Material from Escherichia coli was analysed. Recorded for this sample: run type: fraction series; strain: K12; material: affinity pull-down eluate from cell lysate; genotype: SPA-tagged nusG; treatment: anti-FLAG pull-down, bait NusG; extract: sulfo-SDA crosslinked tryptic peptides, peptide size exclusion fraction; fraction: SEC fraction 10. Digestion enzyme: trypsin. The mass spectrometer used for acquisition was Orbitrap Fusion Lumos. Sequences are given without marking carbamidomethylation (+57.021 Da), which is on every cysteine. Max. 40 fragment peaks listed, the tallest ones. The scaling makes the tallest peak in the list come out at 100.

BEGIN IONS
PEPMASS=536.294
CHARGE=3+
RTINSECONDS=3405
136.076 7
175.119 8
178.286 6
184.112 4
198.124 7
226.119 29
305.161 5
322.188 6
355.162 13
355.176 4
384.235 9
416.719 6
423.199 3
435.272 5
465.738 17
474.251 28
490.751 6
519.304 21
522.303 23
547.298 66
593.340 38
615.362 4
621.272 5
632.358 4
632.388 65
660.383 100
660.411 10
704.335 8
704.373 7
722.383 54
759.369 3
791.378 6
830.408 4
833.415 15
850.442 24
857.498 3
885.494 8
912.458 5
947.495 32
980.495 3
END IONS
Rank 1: RGIGYLPQEASIFR
Estimated probability: 99%
Also possible: -
Mods: none
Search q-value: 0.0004
Taxon: Escherichia coli
Stretches of unproven order: R1-G4
Peak identities: imm(Y) (136.076); y1 (175.119); internal PQ-CO (198.124); internal PQ (226.119); y2-NH3 (305.161); y2 (322.188); internal PQE (355.162); b4 (384.235); y7-H2O 2+ (416.719); y3 (435.272); y8-NH3 2+ (465.738); y8 2+ (474.251); a5 (519.304); y4 (522.303); b5 (547.298); y5 (593.340); a6 (632.388); b6 (660.383); y6-H2O (704.373); y6 (722.383); y7-NH3 (833.415); y7 (850.442); a8 (857.498); b8 (885.494); y8 (947.495)